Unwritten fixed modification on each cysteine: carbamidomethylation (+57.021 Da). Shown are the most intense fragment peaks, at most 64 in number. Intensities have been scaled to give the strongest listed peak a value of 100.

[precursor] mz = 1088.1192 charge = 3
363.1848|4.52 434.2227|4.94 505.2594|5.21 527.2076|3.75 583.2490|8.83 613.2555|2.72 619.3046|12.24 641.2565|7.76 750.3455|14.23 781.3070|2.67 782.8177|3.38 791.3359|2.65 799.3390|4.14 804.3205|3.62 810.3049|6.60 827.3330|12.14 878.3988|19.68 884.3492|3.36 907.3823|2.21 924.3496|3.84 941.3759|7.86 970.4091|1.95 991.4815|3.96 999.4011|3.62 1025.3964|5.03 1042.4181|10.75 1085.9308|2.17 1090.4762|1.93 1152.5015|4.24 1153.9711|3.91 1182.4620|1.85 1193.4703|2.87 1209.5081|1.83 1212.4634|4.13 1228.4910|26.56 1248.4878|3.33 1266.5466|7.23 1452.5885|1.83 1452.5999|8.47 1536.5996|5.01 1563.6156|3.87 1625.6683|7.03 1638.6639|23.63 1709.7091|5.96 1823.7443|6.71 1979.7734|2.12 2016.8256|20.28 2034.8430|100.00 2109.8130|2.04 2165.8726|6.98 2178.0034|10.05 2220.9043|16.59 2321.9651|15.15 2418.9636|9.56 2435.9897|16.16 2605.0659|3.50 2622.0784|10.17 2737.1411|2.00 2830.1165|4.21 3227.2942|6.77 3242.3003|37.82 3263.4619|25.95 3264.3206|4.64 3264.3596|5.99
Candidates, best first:
- FDYTNWNTGEPNNAGEGEDCLQMNAASEK (prob. 99%)
Formula: C135H196N38O53S2 | Precursor mass error: +3.3 ppm | Order taken from the database: F1-T4, G9-E10, P11-N12, G17-E18, D19-C20, S27-K29
Assigned peaks: 363.1848 y3, 434.2227 y4, 505.2594 y5, 619.3046 y6, 750.3455 y7, 878.3988 y8, 991.4815 y9, 1266.5466 y11, 1452.5999 y13, 791.3359 y14++, 1638.6639 y15, 1709.7091 y16, 1823.7443 y17, 2034.8430 y19, 2220.9043 y21, 2321.9651 y22, 2435.9897 y23, 2622.0784 y24, 527.2076 b4, 641.2565 b5, 827.3330 b6, 941.3759 b7, 1042.4181 b8, 1228.4910 b10, 1563.6156 y14-H2O, 782.8177 y14-NH3++, 2016.8256 y19-H2O, 2418.9636 y23-NH3, 1209.5081 y23-H2O++, 2605.0659 y24-NH3, 810.3049 b6-NH3, 924.3496 b7-NH3, 1025.3964 b8-NH3, 1536.5996 b13-NH3, 1979.7734 b18-NH3, 613.2555 a5, 799.3390 a6, 583.2490 internal PNNAGE

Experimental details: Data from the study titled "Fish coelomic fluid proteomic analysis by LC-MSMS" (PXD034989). Protein digestion was performed with trypsin. Measurements were performed with timsTOF Pro as the instrument.